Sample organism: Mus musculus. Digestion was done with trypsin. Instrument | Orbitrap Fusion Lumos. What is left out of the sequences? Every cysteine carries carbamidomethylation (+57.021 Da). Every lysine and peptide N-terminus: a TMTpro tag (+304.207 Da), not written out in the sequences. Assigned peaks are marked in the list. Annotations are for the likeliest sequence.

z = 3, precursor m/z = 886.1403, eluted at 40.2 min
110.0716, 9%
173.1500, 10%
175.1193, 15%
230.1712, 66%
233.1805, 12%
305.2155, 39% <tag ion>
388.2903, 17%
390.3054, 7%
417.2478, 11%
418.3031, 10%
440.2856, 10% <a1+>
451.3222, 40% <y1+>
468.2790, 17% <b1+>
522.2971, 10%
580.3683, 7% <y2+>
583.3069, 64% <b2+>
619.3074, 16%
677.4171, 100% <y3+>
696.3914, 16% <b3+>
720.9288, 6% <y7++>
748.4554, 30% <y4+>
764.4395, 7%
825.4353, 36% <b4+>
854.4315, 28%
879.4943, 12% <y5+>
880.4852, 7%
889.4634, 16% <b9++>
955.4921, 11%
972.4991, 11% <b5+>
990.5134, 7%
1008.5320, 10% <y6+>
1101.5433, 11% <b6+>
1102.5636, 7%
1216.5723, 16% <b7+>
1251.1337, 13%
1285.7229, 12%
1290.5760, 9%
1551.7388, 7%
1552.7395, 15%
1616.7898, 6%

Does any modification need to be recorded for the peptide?
No modification to report.

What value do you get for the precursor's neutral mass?
With 1.00728 as the proton mass, (m/z − 1.00728) × 3 = 2655.399 Da.

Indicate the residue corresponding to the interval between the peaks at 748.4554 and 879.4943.
Gap 131.0389: methionine (M), residue mass 131.0405.

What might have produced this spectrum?
YDIEFEDKEMAPEK
Probability: 99%
Other contenders: none found

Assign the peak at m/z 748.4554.
m/z 748.4554, ion y4+, the last 4 residues (APEK), charge 1+.

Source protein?
Neural cell adhesion molecule L1 (L1cam, P11627), residues 647 to 660.

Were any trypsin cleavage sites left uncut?
1: after K8.